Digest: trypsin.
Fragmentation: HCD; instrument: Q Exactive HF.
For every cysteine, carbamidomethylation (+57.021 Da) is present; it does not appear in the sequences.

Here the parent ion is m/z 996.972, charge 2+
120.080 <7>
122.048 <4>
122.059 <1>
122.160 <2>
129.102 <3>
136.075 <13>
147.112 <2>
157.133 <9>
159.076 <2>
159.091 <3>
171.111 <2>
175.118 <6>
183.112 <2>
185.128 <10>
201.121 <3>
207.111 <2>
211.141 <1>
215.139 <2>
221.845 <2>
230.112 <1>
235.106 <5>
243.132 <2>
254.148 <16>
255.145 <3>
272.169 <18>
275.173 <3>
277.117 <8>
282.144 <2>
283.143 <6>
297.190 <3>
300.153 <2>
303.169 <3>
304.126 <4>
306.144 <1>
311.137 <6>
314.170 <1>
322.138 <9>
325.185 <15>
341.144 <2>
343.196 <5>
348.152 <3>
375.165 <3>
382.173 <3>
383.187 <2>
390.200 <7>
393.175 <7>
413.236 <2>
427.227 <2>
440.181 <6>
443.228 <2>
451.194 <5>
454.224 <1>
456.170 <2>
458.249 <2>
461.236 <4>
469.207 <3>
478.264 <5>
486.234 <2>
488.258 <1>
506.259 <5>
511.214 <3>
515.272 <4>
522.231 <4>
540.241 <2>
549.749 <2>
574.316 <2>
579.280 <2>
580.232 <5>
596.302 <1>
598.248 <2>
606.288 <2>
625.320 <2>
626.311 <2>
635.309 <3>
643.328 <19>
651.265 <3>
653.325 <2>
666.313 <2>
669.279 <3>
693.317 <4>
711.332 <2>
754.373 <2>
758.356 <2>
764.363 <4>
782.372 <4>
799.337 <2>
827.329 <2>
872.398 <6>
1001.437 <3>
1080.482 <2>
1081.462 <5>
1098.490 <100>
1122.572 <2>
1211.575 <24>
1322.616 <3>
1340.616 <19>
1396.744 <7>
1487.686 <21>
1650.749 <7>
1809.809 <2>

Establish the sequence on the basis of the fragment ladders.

Precursor m/z 996.972, charge 2+, neutral mass 1991.929 Da.

Reading from the C-terminal end, the y series starts at water plus a proton (19.018):
y1 175.118: +156.100 = R
y2 272.169: +97.051 = P
y3 458.249: +186.080 = W
y4 515.272: +57.023 = G
y5 643.328: +128.056 = Q
y6 758.356: +115.028 = D
y7 872.398: +114.042 = N
y8 1001.437: +129.039 = E
y9 1098.490: +97.053 = P
y10 1211.575: +113.085 = L/I
y11 1340.616: +129.041 = E
y12 1487.686: +147.070 = F
y13 1650.749: +163.063 = Y
The gap from the last y ion to the whole peptide (MH+) is 342.19, which corresponds to possibly R + W (order not shown)

The b ions, taken from the N-terminus, build up from a proton (1.007):
b2 185.128: +184.121 = possibly A + L/I (order not shown)
b4 343.196: +158.068 = possibly A + S, or G + T (order not shown)
b5 506.259: +163.063 = Y
b6 653.325: +147.066 = F
b7 782.372: +129.047 = E

Reading, N- to C-terminus: [gap 184.121][gap 158.068]YFELPENDQGWPR (unresolved stretches are given as masses). L stands for leucine or isoleucine, which have the same mass.

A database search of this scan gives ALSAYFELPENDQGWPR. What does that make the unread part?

AL accounts for the 184.121 gap (calc. 184.121).
SA accounts for the 158.068 gap (calc. 158.069).
Whole peptide: calculated 1991.938 Da, measured 1991.929.

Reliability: almost certain, 99%
Marked peaks:
m/z 175.12: y1
m/z 272.17: y2
m/z 458.25: y3
m/z 515.27: y4
m/z 643.33: y5
m/z 758.36: y6
m/z 872.40: y7
m/z 1001.44: y8
m/z 1098.49: y9
m/z 549.75: y9²⁺
m/z 1211.58: y10
m/z 606.29: y10²⁺
m/z 1340.62: y11
m/z 1487.69: y12
m/z 1650.75: y13
m/z 185.13: b2
m/z 343.20: b4
m/z 506.26: b5
m/z 653.33: b6
m/z 782.37: b7
m/z 255.15: y2-NH3
m/z 1080.48: y9-H2O
m/z 1081.46: y9-NH3
m/z 1322.62: y11-H2O
m/z 254.15: b3-H2O
m/z 325.19: b4-H2O
m/z 764.36: b7-H2O
m/z 157.13: a2
m/z 478.26: a5
m/z 754.37: a7
m/z 159.08: internal SA
m/z 183.11: internal LS-H2O
m/z 201.12: internal LS
m/z 207.11: internal AY-CO
m/z 211.14: internal LP
m/z 215.14: internal EL-CO
m/z 235.11: internal AY
m/z 243.13: internal EL
m/z 277.12: internal FE
m/z 283.14: internal YF-CO
m/z 304.13: internal SAY-H2O
m/z 311.14: internal YF
m/z 322.14: internal SAY
m/z 341.14: internal PEN
m/z 382.17: internal AYF
m/z 390.20: internal FEL
m/z 440.18: internal YFE
m/z 456.17: internal PEND
m/z 469.21: internal SAYF
m/z 511.21: internal AYFE
m/z 120.08: imm F
m/z 136.08: imm Y
m/z 159.09: imm W